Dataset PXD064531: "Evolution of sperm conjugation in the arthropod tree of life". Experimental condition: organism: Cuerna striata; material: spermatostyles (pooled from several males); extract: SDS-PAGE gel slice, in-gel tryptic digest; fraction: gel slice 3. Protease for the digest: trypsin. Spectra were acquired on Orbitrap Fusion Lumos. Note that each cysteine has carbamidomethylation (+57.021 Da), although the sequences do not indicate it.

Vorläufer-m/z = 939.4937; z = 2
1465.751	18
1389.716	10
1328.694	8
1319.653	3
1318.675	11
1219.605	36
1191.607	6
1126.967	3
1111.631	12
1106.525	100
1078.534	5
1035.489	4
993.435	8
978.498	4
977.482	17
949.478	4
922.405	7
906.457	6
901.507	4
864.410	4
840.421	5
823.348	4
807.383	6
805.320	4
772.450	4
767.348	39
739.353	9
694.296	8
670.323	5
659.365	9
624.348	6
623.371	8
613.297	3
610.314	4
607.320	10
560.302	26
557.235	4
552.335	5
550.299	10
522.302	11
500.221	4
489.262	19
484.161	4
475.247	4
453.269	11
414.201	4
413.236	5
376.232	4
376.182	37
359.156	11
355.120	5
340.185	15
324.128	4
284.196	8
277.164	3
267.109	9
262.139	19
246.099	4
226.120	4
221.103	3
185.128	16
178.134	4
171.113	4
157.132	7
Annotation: 262.139 (y2 +DK) | 376.182 (y3 +N) | 489.262 (y4 +I) | 560.302 (y5 +A) | 659.365 (y6 +V) | 772.450 (y7 +I) | 901.507 (y8 +E) | 1111.631 (y10 +PL) | 1328.694 (y12 +GC) | 1465.751 (y13 +H) | 185.128 (b2 +IA) | 284.196 (b3 +V) | 413.236 (b4 +E) | 550.299 (b5 +H) | 607.320 (b6 +G) | 767.348 (b7 +C) | 864.410 (b8 +P) | 977.482 (b9 +L) | 1106.525 (b10 +E) | 1219.605 (b11 +I) | 610.314 (b11++) | 1318.675 (b12 +V) | 1389.716 (b13 +A) | 359.156 (y3-NH3) | 157.132 (a2) | 522.302 (a5) | 739.353 (a7) | 1078.534 (a10) | 171.113 (internal AV) | 267.109 (internal EH) | 324.128 (internal EHG) | 340.185 (internal PLE) | 355.120 (internal HGC) | 453.269 (internal PLEI) | 484.161 (internal EHGC) | 552.335 (internal PLEIV) | 623.371 (internal PLEIVA)
Interpretation: IAVEHGCPLEIVAINDK (near certain, 99%)
Modifications: only the fixed ones; Error: +0.6 ppm; Bond coverage: 14 of 16; Source protein: Glyceraldehyde 3-phosphate dehydrogenase NAD(P) binding domain-containing protein (g.25440, A0A1B6EKT3); Position in protein: 137-153; Precursor neutral mass: 1876.973 Da